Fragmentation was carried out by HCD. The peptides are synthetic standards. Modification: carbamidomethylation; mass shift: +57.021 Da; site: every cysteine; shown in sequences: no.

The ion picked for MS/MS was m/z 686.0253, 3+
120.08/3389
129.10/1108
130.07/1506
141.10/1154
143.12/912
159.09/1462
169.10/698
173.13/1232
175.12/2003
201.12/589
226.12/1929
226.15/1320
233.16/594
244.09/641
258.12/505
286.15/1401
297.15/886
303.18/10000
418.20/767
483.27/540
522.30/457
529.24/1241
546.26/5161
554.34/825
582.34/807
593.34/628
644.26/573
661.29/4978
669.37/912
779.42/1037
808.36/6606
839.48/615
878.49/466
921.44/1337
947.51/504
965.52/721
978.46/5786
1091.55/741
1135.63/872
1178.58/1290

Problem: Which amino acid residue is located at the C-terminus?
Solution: Arginine, symbol R.

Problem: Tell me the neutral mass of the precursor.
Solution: The expression (m/z − 1.00728) × 3 evaluates to 2055.054 Da.

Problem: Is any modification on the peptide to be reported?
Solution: Modifications to report: none.

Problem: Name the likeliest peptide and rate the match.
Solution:
1. APQPKAWVSLGLFDQDQR (prob. 99%)

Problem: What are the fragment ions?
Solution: 120.08: imm F, 141.10: a_2, 159.09: imm W, 169.10: b_2, 173.13: SL-CO internal, 175.12: y_1, 201.12: SL internal, 226.12: PQ internal, 226.15: PK internal, 244.09: DQ internal, 286.15: y_2-NH3, 297.15: b_3, 303.18: y_2, 418.20: y_3, 483.27: PKAW internal, 522.30: b_5, 529.24: y_4-NH3, 546.26: y_4, 582.34: PKAWV internal, 593.34: b_6, 644.26: y_5-NH3, 661.29: y_5, 669.37: PKAWVS internal, 779.42: b_7, 808.36: y_6, 878.49: b_8, 921.44: y_7, 947.51: b_9-H2O, 965.52: b_9, 978.46: y_8, 1091.55: y_9, 1135.63: b_11, 1178.58: y_10

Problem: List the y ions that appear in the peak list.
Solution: y1, y2, y3, y4, y5, y6, y7, y8, y9 and y10.

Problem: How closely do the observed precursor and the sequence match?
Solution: Against the calculated m/z of 686.0252, the error is +0.1 ppm.

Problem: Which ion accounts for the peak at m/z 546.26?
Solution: The peak at m/z 546.26 comes from y_4, that is, the last 4 residues (QDQR), charge 1+.